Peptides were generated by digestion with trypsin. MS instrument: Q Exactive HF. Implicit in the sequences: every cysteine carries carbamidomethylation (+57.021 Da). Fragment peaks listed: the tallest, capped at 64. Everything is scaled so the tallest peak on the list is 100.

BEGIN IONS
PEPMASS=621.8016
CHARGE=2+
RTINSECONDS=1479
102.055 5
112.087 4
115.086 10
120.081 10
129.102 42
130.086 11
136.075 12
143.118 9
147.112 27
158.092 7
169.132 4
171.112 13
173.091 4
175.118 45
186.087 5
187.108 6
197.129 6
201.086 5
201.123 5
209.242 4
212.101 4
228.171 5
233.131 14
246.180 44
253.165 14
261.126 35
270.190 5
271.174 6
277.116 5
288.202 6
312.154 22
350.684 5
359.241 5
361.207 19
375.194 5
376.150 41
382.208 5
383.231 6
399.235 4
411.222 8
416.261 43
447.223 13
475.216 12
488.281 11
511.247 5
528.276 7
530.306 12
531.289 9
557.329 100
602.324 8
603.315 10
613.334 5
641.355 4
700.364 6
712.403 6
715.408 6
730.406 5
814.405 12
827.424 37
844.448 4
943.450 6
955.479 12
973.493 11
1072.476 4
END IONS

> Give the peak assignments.
175.118: y(1); 375.194: y(3); 488.281: y(4); 603.315: y(5); 700.364: y(6); 350.684: y(6)^2; 814.405: y(8); 943.450: y(9); 1072.476: y(10); 171.112: b(2); 158.092: y(1)-NH3; 143.118: a(2); 102.055: immonium E; 112.087: immonium R-NH3

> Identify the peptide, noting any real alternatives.
VAEEGGPDLAER (0.99)